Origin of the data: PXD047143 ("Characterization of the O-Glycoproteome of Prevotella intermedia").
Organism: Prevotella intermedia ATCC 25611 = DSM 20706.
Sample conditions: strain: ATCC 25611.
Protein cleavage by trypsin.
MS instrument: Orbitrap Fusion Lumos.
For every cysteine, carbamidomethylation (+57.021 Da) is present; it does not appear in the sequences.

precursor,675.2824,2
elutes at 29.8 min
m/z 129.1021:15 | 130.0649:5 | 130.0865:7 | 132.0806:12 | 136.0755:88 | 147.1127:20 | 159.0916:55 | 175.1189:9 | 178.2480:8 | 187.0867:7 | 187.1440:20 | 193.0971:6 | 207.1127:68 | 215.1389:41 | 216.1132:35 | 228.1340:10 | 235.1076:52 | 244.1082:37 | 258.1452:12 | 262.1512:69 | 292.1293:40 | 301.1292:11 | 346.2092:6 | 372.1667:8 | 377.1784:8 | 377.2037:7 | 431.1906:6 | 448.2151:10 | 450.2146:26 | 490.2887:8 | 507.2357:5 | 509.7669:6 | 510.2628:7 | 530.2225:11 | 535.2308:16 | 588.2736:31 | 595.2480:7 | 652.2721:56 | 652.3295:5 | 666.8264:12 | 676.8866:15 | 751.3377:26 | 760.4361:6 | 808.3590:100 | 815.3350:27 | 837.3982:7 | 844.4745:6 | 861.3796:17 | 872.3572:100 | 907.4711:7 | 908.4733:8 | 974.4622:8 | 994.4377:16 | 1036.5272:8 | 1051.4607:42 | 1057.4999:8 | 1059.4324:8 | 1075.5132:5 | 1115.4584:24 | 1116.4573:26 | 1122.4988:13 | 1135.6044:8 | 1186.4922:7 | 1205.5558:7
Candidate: YAGWGYGM(ox)ADSR (confident)
Chemical formula: C59H80N16O19S | Precursor error: -0.3 ppm | Bonds covered: 11 of 11 | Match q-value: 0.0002 | Precursor neutral mass: 1348.550 Da | Stretches of unproven order: none
Peak identities:
- immonium Y, 136.0755
- immonium W, 159.0916
- y1, 175.1189
- a2, 207.1127
- GW-28 internal, 216.1132
- b2, 235.1076
- GW internal, 244.1082
- y2, 262.1512
- b3, 292.1293
- GWG internal, 301.1292
- AGWG internal, 372.1667
- y3, 377.1784
- y4-17, 431.1906
- y4, 448.2151
- a5, 507.2357
- b5, 535.2308
- y6-64, 588.2736
- y5, 595.2480
- y6, 652.2721
- y7-64, 751.3377
- y8-64, 808.3590
- y7, 815.3350
- y8, 872.3572
- y9-64, 994.4377
- y10-64, 1051.4607
- y10, 1115.4584
- y10+i, 1116.4573
- y11-64, 1122.4988
- y11, 1186.4922